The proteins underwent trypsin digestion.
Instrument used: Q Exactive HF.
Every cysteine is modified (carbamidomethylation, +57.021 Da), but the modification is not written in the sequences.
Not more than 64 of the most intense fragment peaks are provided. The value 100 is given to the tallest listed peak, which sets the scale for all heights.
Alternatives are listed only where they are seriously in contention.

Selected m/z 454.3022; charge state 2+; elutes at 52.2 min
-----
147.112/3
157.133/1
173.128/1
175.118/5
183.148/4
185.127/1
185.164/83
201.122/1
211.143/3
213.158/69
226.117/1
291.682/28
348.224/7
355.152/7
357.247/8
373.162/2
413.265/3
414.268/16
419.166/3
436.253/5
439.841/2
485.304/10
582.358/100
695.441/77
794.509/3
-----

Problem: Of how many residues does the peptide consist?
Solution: The peptide has 9 residues.

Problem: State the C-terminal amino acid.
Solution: Lysine, K.

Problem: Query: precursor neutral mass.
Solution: Applying (m/z − 1.00728) × 2 yields 906.590 Da.

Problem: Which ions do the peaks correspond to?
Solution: y1 +K (147.112), y3 +PL (357.247), y4 +G (414.268), y5 +A (485.304), y6 +P (582.358), y6(2+) (291.682), y7 +L (695.441), y7(2+) (348.224), y8 +V (794.509), b2 +LV (213.158), a2 (185.164), internal LP-CO (183.148), internal LP (211.143), internal PAG (226.117), internal PAGPL (436.253)

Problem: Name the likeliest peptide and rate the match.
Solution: LVLPAGPLK
ID confidence: near certain, 99%